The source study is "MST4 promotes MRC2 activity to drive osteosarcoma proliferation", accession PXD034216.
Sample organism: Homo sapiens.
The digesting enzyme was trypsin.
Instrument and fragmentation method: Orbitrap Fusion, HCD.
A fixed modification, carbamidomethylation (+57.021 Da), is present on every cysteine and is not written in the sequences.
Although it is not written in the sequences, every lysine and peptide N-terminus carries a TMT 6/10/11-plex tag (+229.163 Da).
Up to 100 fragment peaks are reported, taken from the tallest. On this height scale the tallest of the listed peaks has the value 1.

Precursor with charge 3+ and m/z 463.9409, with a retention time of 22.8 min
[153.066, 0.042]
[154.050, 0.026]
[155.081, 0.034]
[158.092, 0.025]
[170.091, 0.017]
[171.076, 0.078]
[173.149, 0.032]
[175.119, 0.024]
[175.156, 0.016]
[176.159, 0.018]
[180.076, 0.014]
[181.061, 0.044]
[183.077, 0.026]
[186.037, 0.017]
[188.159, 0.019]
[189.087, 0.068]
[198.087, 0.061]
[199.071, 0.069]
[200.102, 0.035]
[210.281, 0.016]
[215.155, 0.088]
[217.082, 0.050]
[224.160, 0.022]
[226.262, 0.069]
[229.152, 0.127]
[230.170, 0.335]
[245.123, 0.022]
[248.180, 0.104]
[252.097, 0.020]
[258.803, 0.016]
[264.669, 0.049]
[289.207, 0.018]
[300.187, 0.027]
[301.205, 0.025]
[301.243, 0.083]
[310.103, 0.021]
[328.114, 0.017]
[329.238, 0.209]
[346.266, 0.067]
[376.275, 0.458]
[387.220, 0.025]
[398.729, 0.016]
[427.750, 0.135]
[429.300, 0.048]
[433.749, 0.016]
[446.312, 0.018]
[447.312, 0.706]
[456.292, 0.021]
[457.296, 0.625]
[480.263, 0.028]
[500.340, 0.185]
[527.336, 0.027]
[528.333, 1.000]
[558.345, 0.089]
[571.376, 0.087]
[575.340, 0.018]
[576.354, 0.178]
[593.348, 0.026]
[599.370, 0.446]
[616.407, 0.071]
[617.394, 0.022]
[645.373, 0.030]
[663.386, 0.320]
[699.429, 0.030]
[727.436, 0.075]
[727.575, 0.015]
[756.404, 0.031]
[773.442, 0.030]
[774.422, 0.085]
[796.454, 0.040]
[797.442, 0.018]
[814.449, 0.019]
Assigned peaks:
189.087  internal SE-CO
199.071  internal SE-H2O
200.102  internal QA
217.082  internal SE
224.160  y2(2+)
230.170  whole tag
301.243  a1
329.238  b1
376.275  y1
387.220  y5-H2O(2+)
429.300  a2
447.312  y2
457.296  b2
500.340  a3
528.333  b3
558.345  y3-H2O
571.376  a4
576.354  y3
599.370  b4
645.373  y4-H2O
663.386  y4
774.422  y5-NH3
796.454  b6-H2O
Top hit: VQAAQSEAK
ID confidence: secure, 99%
Could also be: none
Theoretical neutral mass: 1388.8029 Da
Mass error: -1.5 ppm
Organism: Homo sapiens